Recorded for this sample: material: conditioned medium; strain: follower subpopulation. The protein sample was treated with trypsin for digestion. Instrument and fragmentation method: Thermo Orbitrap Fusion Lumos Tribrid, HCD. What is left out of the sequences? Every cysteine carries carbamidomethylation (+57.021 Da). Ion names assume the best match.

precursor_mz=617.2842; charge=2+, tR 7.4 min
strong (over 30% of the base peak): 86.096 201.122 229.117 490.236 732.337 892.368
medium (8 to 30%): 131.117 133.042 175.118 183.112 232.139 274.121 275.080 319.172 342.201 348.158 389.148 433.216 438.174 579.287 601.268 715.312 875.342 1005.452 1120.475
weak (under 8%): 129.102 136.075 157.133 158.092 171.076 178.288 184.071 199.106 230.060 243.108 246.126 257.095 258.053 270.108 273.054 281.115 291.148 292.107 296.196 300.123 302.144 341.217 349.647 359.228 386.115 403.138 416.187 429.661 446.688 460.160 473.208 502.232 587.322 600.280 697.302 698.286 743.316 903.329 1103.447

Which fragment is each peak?
175.118 -> y1 +R, 232.139 -> y2 +G, 319.172 -> y3 +S, 433.216 -> y4 +N, 490.236 -> y5 +G, 732.337 -> y7 +NQ, 892.368 -> y8 +C, 446.688 -> y8++, 1005.452 -> y9 +L, 1120.475 -> y10 +D, 229.117 -> b2 +LD, 342.201 -> b3 +L, 502.232 -> b4 +C, 158.092 -> y1-NH3, 302.144 -> y3-NH3, 416.187 -> y4-NH3, 473.208 -> y5-NH3, 600.280 -> y6-H2O, 601.268 -> y6-NH3, 715.312 -> y7-NH3, 875.342 -> y8-NH3, 438.174 -> y8-NH3++, 1103.447 -> y10-NH3, 201.122 -> a2, 243.108 -> int. NQ, 246.126 -> int. LC-CO, 274.121 -> int. LC, 275.080 -> int. CN, 389.148 -> int. DLC, 403.138 -> int. CNQ, 460.160 -> int. CNQG, 86.096 -> imm. L/I, 133.042 -> imm. C(cam)

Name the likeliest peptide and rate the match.
LDLCNQGNSGR (near certain, 99%)

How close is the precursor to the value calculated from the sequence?
From the calculated m/z, 617.2857, an error of -2.4 ppm follows.

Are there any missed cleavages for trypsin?
Zero missed sites.